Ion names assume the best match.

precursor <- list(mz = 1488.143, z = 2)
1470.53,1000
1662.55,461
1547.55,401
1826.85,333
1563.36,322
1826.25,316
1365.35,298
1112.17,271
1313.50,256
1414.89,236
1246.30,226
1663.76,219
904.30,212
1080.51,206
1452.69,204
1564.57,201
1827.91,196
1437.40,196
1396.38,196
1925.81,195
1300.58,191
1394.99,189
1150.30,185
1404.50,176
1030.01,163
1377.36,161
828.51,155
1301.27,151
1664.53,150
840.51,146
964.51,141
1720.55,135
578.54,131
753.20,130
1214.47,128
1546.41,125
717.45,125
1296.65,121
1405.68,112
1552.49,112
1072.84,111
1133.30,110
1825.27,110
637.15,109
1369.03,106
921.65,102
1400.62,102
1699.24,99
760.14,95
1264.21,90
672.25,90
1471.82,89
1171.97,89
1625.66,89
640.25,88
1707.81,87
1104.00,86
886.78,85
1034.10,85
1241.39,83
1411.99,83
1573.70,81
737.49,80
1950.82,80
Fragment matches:
ion	m/z
y7	717.45
y15	1563.36
y16	1662.55
y21(2+)	1112.17
b5	640.25
b6	753.20
b10	1150.30
b11	1313.50
y12-18	1241.39
y15-17	1546.41
b9-17	1034.10
b10-17	1133.30
Assignment: SC[Carbamidomethyl]YNDLPSNVYVC[Carbamidomethyl]SGPDC[Carbamidomethyl]GLGNDNAVK 60%
Neutral mass: 2974.271 Da

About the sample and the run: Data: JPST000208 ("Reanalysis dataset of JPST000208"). The sample comes from Homo sapiens. Recorded for this sample: material: cultured cells; health: colorectal cancer; mixed cell lines: SW480 (non-metastatic) and SW620 (metastatic). Proteins were cut into peptides with trypsin. Instrument = LTQ Orbitrap Velos. The fragment scans are low resolution (about ±0.5 m/z).